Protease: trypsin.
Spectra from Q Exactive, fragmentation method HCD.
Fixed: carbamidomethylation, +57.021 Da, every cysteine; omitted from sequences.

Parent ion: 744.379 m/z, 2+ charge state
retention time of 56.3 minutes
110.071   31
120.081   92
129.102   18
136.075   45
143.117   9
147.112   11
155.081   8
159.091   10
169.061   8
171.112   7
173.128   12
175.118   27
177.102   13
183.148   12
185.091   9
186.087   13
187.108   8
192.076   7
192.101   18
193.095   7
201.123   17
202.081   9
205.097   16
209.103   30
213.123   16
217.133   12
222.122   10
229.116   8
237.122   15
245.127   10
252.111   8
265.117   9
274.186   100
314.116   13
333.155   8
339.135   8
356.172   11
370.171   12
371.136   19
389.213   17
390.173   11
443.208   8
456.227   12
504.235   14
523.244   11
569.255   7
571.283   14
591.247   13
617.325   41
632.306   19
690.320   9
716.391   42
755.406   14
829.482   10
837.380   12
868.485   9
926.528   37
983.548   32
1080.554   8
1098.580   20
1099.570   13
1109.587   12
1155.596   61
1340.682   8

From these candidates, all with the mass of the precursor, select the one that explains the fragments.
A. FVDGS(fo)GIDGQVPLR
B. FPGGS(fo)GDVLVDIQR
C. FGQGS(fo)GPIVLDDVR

C fits best. A count of matched b and y ions gives 3 for A, 3 for B and 15 for C.

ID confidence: 0.90
Peak assignments: 175.12 [y1] | 274.19 [y2] | 389.21 [y3] | 504.24 [y4] | 617.33 [y5] | 716.39 [y6] | 829.48 [y7] | 926.53 [y8] | 983.55 [y9] | 1098.58 [y10] | 1155.60 [y11] | 1340.68 [y13] | 205.10 [b2] | 333.16 [b3] | 390.17 [b4] | 177.10 [a2] | 155.08 [int. GP] | 186.09 [int. GQ] | 201.12 [int. LD-CO] | 229.12 [int. LD] | 120.08 [imm F]